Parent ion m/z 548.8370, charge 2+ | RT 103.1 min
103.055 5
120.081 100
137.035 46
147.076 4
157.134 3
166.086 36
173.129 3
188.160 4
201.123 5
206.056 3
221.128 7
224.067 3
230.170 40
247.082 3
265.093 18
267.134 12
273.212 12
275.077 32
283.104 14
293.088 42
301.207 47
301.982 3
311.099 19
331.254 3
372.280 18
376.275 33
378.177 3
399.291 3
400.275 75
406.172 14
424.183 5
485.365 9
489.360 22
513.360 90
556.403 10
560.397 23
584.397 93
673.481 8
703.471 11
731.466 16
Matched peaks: {"166.086": "y1", "267.134": "y2", "301.207": "b1", "400.275": "b2", "513.360": "b3", "584.397": "b4", "731.466": "b5", "273.212": "a1", "372.280": "a2", "485.365": "a3", "556.403": "a4", "703.471": "a5", "173.129": "internal VT-CO", "201.123": "internal VT", "120.081": "F immonium", "230.170": "tag ion"}
Peptide call: (tmt)-AVLAFVTF - fairly confident, 90%
PTMs: a TMT 6/10/11-plex tag on the N-terminus
Monoisotopic mass: 1095.6531 Da
Precursor error: +5.8 ppm
Bonds covered: 7 of 7
Protein match: DNA-binding protein modulo (mod, P13469)
Residues: 378-385
Organism: Drosophila melanogaster
Observed mass: 1095.659 Da
Order not fixed by the main ion series: none

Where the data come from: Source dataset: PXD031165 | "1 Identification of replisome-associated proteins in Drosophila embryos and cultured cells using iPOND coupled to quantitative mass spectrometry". The sample under study is from Drosophila melanogaster. iPOND (isolation of proteins on nascent DNA) coupled to TMT quantitative proteomics was used to identify replication fork-associated proteins in post-MZT Drosophila embryos and cultured S2 cells. EdU pulse-labelled samples were compared with thymidine chase controls across biological replicates multiplexed in one TMT experiment per system. Sample details: material: whole embryos; time: 3-5 h after egg laying (post-MZT); extract: iPOND streptavidin pull-down of EdU-labelled nascent chromatin; multiplexed conditions: EdU pulse and thymidine chase replicates. Digestion of the proteins employed trypsin. The technique used to fragment the peptides was HCD.